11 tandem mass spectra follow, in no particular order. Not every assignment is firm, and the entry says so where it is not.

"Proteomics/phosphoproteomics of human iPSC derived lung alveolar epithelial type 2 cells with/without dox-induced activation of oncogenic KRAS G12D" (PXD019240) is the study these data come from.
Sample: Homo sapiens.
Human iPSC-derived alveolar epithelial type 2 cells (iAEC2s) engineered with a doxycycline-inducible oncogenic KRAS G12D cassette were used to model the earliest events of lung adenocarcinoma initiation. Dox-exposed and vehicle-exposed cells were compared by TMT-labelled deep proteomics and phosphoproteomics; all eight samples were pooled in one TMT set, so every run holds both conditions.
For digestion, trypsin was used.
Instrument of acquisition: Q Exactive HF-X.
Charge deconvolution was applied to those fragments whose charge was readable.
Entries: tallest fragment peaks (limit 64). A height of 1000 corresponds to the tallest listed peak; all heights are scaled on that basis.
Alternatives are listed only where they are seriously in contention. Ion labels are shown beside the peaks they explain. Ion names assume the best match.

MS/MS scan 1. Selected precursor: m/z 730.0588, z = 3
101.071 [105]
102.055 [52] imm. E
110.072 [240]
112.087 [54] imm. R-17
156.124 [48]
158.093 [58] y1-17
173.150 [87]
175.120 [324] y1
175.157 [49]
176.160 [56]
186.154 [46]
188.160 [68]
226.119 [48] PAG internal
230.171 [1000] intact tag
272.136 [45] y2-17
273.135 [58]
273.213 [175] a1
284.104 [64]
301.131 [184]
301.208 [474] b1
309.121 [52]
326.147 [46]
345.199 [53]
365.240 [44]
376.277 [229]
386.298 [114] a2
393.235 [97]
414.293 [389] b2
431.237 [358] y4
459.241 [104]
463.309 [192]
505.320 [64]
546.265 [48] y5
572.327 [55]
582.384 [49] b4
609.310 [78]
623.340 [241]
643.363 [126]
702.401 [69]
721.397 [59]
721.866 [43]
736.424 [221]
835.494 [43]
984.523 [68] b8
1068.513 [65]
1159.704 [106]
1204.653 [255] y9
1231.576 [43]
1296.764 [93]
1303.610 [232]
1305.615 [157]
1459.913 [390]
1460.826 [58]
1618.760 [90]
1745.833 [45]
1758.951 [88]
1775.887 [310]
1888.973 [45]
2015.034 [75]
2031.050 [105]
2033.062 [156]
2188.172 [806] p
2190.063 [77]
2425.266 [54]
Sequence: [TMT6plex]-ALPAGTEDTAK[TMT6plex]EDAANR (probable, 90%)

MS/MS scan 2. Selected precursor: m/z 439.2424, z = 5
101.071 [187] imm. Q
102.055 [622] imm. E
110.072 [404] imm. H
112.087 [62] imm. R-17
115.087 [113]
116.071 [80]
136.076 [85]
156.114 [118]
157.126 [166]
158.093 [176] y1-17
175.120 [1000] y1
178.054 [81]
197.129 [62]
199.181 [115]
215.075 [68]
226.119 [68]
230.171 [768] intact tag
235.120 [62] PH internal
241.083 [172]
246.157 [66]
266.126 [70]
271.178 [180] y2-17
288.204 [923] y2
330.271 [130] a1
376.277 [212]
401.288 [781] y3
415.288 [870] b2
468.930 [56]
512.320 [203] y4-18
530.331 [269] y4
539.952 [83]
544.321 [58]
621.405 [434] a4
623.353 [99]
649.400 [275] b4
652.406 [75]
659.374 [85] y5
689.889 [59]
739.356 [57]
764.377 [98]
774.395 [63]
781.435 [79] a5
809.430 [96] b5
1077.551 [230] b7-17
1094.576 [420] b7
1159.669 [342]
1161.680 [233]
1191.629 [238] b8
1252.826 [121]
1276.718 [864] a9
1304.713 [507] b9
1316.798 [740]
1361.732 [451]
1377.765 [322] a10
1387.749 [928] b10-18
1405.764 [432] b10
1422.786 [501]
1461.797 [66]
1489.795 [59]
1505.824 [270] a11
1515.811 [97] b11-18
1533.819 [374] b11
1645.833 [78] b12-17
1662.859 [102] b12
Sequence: K[TMT6plex]GPHC[Carbamidomethyl]ERPLTQEELLR (confident, 98%)

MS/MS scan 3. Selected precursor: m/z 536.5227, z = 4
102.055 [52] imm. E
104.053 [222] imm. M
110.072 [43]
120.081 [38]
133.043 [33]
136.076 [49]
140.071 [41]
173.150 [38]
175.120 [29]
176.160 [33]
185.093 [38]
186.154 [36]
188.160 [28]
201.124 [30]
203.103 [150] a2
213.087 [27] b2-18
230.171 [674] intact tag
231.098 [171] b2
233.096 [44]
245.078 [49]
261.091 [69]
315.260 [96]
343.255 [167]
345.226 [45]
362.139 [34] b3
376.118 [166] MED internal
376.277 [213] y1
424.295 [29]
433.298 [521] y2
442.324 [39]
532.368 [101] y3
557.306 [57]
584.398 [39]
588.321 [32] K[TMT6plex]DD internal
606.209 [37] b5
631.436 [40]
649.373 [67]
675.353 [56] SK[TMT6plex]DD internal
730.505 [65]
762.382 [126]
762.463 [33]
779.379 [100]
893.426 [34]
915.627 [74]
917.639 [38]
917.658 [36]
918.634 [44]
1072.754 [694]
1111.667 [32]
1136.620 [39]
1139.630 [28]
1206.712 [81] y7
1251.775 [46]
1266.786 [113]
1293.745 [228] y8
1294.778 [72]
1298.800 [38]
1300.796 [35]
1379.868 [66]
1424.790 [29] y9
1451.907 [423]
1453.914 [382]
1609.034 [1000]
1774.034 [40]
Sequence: TEMEDLMSSK[TMT6plex]DDVGK[TMT6plex] (confident, 99%)

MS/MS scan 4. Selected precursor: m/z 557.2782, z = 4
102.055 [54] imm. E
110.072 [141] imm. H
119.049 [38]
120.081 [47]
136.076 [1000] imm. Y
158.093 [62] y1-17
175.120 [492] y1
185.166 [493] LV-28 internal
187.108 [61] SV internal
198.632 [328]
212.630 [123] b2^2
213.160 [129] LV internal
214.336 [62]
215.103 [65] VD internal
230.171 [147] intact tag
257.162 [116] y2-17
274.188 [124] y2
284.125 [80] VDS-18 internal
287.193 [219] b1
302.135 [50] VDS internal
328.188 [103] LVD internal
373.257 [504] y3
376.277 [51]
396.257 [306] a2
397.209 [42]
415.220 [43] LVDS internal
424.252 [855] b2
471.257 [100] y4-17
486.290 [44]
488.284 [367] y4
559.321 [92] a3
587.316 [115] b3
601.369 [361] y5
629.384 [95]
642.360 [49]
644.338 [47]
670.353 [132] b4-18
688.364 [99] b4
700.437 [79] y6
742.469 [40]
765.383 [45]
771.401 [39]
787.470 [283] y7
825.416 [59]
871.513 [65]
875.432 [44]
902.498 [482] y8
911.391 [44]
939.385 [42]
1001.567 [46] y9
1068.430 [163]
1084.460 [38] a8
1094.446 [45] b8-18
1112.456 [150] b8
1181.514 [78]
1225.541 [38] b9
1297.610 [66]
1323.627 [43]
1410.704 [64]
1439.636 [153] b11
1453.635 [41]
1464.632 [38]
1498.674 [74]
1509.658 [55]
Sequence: [TMT6plex]-GHYTEGAELVDSVLDVVR + a calcium ion in place of two protons (+37.947 Da) (site open) (probable, 90%)

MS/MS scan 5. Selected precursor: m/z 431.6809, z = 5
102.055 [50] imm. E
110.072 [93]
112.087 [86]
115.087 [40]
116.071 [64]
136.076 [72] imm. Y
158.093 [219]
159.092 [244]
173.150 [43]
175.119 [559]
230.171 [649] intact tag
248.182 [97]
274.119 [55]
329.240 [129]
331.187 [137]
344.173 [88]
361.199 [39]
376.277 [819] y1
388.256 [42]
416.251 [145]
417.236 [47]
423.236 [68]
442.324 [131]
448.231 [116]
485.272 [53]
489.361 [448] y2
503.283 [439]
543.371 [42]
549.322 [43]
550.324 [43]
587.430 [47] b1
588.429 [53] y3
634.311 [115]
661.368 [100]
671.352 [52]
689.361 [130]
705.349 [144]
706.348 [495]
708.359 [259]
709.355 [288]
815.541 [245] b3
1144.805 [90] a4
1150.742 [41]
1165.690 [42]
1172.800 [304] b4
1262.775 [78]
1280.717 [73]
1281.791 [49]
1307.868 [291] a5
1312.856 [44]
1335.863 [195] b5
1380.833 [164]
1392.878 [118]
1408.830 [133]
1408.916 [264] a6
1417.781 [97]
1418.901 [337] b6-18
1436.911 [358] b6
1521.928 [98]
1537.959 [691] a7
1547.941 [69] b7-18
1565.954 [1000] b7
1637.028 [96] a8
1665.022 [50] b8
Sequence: [TMT6plex]-K[TMT6plex]IDK[TMT6plex]YTEVLK[TMT6plex] selected as M+1 (confident, 99%)

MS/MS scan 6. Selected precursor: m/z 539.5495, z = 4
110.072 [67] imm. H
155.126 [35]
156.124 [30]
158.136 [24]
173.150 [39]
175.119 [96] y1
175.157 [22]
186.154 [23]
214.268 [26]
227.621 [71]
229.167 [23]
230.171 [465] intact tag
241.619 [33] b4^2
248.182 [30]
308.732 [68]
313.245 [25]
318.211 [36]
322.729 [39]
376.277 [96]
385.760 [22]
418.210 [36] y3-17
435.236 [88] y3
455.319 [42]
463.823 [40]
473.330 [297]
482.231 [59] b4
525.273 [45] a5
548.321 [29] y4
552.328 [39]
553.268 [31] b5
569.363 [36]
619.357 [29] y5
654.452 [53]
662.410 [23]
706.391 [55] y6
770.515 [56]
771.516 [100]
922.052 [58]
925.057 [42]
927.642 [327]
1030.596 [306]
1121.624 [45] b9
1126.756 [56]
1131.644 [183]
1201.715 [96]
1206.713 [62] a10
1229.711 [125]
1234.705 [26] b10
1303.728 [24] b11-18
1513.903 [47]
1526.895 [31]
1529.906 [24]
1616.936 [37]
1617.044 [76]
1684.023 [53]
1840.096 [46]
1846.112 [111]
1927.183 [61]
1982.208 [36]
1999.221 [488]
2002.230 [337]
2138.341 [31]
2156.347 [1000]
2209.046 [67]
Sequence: GRMHAPGK[TMT6plex]GLSQSALPYR (probable, 90%)

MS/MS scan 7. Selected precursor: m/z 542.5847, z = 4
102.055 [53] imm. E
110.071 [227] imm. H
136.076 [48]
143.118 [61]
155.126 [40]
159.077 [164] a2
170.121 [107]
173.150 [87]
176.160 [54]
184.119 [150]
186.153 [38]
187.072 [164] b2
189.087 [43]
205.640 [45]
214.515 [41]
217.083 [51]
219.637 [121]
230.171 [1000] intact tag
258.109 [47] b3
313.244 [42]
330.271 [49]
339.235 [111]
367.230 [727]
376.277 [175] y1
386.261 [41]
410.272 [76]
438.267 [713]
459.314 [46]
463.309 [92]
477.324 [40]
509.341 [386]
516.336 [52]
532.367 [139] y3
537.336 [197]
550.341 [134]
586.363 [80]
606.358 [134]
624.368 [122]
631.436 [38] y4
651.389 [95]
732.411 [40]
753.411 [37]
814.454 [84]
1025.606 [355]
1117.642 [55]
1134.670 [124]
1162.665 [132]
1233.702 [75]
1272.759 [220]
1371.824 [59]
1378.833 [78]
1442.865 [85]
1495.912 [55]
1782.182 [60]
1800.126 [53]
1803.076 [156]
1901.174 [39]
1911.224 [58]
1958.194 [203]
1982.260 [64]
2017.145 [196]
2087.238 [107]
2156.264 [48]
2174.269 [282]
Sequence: DAAEAIK[TMT6plex]K[TMT6plex]HNVGVK[TMT6plex] (likely, 75%)

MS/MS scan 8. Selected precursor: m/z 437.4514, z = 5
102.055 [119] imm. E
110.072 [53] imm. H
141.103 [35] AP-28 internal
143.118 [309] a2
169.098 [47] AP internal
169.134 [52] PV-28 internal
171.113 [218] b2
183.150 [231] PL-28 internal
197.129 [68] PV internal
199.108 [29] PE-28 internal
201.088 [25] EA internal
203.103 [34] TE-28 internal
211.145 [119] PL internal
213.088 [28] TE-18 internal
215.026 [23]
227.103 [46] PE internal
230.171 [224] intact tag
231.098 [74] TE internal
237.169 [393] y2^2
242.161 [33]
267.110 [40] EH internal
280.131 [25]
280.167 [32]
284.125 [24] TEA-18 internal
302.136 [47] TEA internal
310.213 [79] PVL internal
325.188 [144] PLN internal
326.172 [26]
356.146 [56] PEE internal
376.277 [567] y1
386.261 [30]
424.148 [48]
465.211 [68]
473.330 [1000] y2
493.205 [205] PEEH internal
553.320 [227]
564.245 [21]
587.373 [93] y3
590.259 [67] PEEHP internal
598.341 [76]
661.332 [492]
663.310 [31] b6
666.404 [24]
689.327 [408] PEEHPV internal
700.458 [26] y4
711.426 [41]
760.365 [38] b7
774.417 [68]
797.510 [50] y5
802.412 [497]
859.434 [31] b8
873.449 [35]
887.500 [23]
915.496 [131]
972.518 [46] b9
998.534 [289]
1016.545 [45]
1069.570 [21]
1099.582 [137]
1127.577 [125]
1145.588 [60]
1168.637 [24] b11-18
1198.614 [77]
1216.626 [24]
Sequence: VAPEEHPVLLTEAPLNPK[TMT6plex] (confident, 99%)

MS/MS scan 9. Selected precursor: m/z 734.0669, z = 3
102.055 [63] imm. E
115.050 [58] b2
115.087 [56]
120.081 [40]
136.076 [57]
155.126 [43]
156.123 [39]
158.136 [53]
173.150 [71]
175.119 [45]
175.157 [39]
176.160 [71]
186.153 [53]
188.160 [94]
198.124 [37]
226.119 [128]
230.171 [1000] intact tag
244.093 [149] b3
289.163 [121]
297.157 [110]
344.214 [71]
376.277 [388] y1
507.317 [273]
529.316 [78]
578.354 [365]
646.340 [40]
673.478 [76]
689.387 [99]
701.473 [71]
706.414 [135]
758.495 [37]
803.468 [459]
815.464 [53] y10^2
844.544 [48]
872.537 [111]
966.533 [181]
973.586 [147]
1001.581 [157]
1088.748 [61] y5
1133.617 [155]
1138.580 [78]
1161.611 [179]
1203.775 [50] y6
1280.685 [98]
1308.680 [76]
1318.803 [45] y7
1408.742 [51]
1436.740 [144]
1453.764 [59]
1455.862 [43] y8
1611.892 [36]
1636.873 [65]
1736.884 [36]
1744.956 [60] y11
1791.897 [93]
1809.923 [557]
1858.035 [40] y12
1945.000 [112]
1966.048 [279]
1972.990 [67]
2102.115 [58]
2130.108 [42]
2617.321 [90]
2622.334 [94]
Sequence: GGEVLDSSHDDIK[TMT6plex]LEK[TMT6plex] (probable, 90%)

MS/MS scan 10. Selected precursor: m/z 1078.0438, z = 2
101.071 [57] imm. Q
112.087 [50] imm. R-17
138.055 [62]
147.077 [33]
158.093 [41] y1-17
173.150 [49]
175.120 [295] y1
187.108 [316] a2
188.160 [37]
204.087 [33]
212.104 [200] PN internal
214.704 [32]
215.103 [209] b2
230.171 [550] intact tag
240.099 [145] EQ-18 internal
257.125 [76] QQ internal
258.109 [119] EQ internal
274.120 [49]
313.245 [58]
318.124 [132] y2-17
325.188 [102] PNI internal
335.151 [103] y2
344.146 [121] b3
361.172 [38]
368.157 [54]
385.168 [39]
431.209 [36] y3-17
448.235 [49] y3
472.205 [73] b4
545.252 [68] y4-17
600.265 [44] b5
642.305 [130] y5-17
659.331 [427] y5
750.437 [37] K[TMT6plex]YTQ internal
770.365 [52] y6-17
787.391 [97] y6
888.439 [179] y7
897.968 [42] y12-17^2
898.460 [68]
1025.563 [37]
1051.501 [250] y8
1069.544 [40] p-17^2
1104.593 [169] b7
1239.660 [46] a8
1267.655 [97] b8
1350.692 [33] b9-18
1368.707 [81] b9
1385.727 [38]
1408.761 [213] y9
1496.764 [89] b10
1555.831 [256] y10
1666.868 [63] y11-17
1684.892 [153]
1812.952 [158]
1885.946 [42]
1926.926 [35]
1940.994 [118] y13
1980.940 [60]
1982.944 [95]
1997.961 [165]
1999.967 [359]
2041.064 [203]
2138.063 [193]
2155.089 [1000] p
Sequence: DVEQQFK[TMT6plex]YTQPNIC[Carbamidomethyl]R (confident, 99%)

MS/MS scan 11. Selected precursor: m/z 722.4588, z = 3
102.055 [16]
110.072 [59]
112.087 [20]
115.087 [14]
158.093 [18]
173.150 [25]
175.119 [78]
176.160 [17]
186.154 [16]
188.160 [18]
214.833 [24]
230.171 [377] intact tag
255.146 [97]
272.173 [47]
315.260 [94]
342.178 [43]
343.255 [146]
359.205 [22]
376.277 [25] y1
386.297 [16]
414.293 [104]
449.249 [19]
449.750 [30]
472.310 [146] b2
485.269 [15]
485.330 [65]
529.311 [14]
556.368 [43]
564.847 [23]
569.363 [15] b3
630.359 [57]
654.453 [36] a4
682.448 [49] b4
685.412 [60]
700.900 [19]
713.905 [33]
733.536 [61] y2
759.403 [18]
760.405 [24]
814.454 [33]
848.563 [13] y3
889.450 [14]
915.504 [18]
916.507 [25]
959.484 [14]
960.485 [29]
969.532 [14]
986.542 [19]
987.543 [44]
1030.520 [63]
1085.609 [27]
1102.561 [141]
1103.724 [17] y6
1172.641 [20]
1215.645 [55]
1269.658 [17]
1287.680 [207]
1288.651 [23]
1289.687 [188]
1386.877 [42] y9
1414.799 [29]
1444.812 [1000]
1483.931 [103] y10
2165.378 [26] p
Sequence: K[TMT6plex]NPLPPSVGVVDK[TMT6plex]K[TMT6plex] (probable, 90%)